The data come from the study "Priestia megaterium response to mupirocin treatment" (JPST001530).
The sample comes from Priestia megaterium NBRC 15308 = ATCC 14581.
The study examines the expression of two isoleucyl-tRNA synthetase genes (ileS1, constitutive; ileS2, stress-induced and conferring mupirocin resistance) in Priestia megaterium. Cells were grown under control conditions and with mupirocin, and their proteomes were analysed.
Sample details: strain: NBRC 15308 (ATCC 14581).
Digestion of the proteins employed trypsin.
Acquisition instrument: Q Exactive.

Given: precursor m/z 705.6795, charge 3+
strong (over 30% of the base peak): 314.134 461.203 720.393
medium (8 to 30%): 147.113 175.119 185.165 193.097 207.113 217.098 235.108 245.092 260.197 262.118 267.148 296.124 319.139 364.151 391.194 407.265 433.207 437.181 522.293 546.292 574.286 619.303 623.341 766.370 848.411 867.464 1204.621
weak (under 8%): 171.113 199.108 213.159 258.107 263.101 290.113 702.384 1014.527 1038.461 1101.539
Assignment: FNGYKQEFSFFPTDFLK
Assignment confidence: very strong
Molecular formula: C104H139N21O27
Monoisotopic mass: 2114.0149 Da
Bonds covered: 10 of 16
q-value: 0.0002
Species: Priestia megaterium
Precursor neutral mass: 2114.017 Da
Order taken from the database: F1-N2, Y4-S9
What each peak is: [(147.113, "y1"), (260.197, "y2"), (407.265, "y3"), (522.293, "y4"), (623.341, "y5"), (720.393, "y6"), (867.464, "y7"), (1014.527, "y8"), (262.118, "b2"), (319.139, "b3"), (702.384, "y6-H2O"), (245.092, "b2-NH3"), (296.124, "int(PTD-H2O)"), (314.134, "int(PTD)"), (364.151, "int(EFS)"), (461.203, "int(FPTD)"), (574.286, "int(PTDFL)")]
Another precursor seems to contribute: VLEIDVKDPVEIFVETDR (3+, m/z 706.04): y1 175.119, b2 213.159, y3 391.194, y5 619.303, y6 766.370, y10 1204.621